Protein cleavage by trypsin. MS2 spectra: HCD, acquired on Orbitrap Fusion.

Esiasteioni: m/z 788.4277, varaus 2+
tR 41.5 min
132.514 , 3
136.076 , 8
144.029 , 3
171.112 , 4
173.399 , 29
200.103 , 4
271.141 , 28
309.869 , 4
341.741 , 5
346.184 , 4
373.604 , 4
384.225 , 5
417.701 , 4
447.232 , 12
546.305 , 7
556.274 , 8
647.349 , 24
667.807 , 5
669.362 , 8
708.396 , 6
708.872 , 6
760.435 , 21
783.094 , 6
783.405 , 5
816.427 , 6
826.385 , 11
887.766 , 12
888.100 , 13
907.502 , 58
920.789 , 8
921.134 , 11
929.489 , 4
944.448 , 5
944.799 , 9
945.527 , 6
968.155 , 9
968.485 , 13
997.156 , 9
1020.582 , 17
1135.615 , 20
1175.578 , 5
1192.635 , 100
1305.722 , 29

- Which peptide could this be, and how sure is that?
  AAQIGDIFITVTGNR (confidence 99%)

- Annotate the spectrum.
  346.184  y3
447.232  y4
546.305  y5
647.349  y6
760.435  y7
907.502  y8
1020.582  y9
1135.615  y10
1192.635  y11
1305.722  y12
271.141  b3
384.225  b4
556.274  b6
669.362  b7
816.427  b8
171.112  internal IG
200.103  internal AQ

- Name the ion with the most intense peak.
  The peak at m/z 1192.635 is y11: the last 11 residues (GDIFITVTGNR), charge 1+.